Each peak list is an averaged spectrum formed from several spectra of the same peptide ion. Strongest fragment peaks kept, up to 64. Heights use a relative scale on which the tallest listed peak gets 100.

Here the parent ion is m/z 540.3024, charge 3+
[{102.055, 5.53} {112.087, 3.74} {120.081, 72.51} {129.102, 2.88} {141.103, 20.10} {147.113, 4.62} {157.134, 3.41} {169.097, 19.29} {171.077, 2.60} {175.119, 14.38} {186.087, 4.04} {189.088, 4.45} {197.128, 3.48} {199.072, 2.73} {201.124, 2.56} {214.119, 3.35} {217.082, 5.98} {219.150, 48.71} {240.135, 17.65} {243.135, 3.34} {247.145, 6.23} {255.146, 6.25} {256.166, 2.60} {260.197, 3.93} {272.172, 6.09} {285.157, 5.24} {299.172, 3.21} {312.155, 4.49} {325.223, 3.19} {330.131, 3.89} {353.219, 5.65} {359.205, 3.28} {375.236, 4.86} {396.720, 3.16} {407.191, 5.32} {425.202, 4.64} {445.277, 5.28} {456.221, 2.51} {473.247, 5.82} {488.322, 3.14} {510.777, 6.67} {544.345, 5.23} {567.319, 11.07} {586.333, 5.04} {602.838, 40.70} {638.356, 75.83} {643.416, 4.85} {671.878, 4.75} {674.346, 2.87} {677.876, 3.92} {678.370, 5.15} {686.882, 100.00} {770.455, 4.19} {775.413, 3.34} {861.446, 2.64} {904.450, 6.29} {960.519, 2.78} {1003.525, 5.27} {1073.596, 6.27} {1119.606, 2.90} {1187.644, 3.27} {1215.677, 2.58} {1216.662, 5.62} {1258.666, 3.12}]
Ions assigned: 175.119 y1, 272.172 y2, 359.205 y3, 473.247 y4, 586.333 y5, 770.455 y7, 510.777 y9^2, 567.319 y10^2, 602.838 y11^2, 638.356 y12^2, 686.882 y13^2, 247.145 b2, 255.146 y2-17, 456.221 y4-17, 285.157 y5-17^2, 904.450 y8-17, 1003.525 y9-17, 1187.644 y11-17, 677.876 y13-18^2, 678.370 y13-17^2, 219.150 a2, 141.103 internal PA-28, 169.097 internal PA, 197.128 internal VP, 240.135 internal PAA, 256.166 internal AAL, 353.219 internal PAAL, 112.087 immonium R-17, 120.081 immonium F
Candidates, best first:
* FVPAALVEAILNSPR with a sodium ion in place of a proton (+21.982 Da); the site is not settled (confident, 99%)
Taxon: Escherichia coli

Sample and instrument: Organism of origin: Escherichia coli. MS/MS fragmentation: HCD.